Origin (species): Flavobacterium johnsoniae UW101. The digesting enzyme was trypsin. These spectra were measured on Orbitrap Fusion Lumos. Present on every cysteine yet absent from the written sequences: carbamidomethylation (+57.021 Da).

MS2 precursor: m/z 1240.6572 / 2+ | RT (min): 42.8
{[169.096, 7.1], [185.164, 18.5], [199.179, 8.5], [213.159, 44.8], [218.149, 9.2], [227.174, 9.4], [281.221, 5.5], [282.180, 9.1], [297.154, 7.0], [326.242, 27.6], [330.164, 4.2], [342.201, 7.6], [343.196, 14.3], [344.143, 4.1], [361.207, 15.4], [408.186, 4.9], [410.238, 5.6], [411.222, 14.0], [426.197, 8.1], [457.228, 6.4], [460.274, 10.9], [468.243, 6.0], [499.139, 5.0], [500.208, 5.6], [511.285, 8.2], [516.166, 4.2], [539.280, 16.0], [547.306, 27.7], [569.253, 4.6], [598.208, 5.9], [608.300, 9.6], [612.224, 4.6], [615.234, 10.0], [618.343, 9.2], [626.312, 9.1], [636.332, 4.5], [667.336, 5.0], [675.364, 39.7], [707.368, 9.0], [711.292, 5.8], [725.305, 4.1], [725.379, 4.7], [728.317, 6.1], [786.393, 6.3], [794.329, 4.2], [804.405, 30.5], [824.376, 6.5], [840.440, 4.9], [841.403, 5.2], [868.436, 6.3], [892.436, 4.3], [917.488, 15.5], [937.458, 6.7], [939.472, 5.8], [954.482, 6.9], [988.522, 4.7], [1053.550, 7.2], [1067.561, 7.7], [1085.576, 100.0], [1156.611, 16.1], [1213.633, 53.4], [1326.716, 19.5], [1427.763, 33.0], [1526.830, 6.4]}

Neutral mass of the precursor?
By the relation M = (m/z − 1.00728) × 2, M is 2479.300 Da.

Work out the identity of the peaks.
218.149 -> y2 +AK; 361.207 -> y3 +E(+14.02); 460.274 -> y4 +V; 547.306 -> y5 +S; 618.343 -> y6 +A; 675.364 -> y7 +G; 804.405 -> y8 +E; 917.488 -> y9 +I; 988.522 -> y10 +A; 1085.576 -> y11 +P; 1156.611 -> y12 +A; 1213.633 -> y13 +G; 1326.716 -> y14 +L; 1427.763 -> y15 +T; 1526.830 -> y16 +V; 213.159 -> b2 +VL; 326.242 -> b3 +L; 840.440 -> b8; 954.482 -> b9 +N; 1053.550 -> b10 +V; 343.196 -> y3-H2O; 786.393 -> y8-H2O; 1067.561 -> y11-H2O; 937.458 -> b9-NH3; 185.164 -> a2; 169.096 -> int(AP); 199.179 -> int(LL-CO); 227.174 -> int(LL); 282.180 -> int(PAI); 297.154 -> int(GAPA); 330.164 -> int(SVE(+14.02)); 342.201 -> int(LLD); 344.143 -> int(LDD); 411.222 -> int(PAIE); 457.228 -> int(LLDD); 468.243 -> int(PAIEG); 539.280 -> int(PAIEGA)

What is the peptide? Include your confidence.
VLLLDDNGNVTLGAPAIEGASVE(+14.02)AK
Probability correct: 0.90